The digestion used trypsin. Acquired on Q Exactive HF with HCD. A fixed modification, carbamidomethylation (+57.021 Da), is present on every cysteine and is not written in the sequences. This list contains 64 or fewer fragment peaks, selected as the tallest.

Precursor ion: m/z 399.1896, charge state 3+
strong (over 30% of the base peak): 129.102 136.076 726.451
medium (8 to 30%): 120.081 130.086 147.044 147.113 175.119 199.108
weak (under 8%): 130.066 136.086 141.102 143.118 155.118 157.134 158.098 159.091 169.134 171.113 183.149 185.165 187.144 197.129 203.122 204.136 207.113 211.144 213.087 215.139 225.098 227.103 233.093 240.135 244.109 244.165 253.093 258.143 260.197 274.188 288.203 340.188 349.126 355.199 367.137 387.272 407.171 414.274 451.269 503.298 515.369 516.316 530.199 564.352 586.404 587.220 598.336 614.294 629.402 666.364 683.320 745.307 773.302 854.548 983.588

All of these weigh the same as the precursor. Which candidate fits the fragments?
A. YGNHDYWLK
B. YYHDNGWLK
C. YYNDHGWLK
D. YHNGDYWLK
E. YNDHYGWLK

The peptide is YNDHYGWLK (E).

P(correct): 98%
Peak identities:
* 136.076 = immonium Y
* 129.102 = y1-18
* 147.113 = y1
* 130.086 = y1-17
* 260.197 = y2
* 159.091 = immonium W
* 666.364 = y5
* 503.298 = y4
* 367.137 = b6-17(2+)
* 407.171 = internal YGW
* 530.199 = b4
Apparently also in the isolation window: IPEKPLEIVR [z=3] - y1 175.119, b2 211.144, y2 274.188, b3 340.188, y3 387.272, y4 516.316, y5 629.402, y6 726.451, y7 854.548, y8 983.588